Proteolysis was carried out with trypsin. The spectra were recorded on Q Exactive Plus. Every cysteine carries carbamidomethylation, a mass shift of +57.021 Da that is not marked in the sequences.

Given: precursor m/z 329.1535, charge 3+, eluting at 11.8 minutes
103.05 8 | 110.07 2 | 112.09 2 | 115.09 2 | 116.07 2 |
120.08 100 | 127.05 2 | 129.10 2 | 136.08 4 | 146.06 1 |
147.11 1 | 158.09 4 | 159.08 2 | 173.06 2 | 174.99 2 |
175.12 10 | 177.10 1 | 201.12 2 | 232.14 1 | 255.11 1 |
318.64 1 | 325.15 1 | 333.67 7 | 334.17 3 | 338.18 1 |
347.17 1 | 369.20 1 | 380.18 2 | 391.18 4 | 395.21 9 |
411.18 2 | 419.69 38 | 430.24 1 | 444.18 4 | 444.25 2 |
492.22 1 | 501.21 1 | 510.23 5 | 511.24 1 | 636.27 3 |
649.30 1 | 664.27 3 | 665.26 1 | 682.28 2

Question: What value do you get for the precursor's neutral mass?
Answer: It comes to 984.439 Da, via (m/z − 1.00728) × 3.

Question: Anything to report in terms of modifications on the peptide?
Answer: No, there is none to report.

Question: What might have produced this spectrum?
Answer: FGDRDGYR (prob. 0.99)

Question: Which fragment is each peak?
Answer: y1 = 175.12 | y2 = 338.18 | y3 = 395.21 | y4 = 510.23 | y5++ = 333.67 | y6++ = 391.18 | y7++ = 419.69 | y1-NH3 = 158.09 | y4-H2O = 492.22 | y5-NH3 = 649.30 | y5-NH3++ = 325.15 | y7-NH3++ = 411.18 | a2 = 177.10 | int GD = 173.06 | int GDRD = 444.18 | immonium R-NH3 = 112.09 | immonium F = 120.08 | immonium Y = 136.08